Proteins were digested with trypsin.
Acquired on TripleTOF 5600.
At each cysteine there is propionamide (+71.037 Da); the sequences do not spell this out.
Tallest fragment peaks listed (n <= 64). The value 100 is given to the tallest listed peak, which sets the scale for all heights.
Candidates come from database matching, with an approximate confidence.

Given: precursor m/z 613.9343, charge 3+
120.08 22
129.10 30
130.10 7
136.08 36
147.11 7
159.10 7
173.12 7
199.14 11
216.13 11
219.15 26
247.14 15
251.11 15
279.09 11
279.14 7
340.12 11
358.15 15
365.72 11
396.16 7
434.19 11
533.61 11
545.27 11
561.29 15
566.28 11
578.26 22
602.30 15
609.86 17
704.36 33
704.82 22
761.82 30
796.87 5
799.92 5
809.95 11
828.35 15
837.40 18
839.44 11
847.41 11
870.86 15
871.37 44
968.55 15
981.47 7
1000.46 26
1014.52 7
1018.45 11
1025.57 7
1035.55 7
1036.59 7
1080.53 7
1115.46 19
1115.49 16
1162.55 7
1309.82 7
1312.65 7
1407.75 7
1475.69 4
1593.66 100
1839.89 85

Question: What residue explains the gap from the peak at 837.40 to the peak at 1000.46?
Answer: The match is tyrosine (Y): gap 163.06, residue mass 163.06.

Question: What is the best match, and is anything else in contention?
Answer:
- VFADYEDYMKCQEK (confident)

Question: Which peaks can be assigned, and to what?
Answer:
  120.08 imm(F)
  129.10 y1-H2O
  136.08 imm(Y)
  147.11 y1
  219.15 a2
  247.14 b2
  434.19 int. MKC
  578.26 y4
  761.82 y11²⁺
  837.40 y6
  870.86 y13²⁺
  1000.46 y7
  1115.49 y8
  1593.66 y12

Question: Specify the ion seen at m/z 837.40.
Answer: m/z 837.40 is identified as y6, representing the last 6 residues (MKCQEK), charge 1+.

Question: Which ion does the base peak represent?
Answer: Ion: y12. m/z: 1593.66. Corresponds to the last 12 residues (ADYEDYMKCQEK), charge 1+.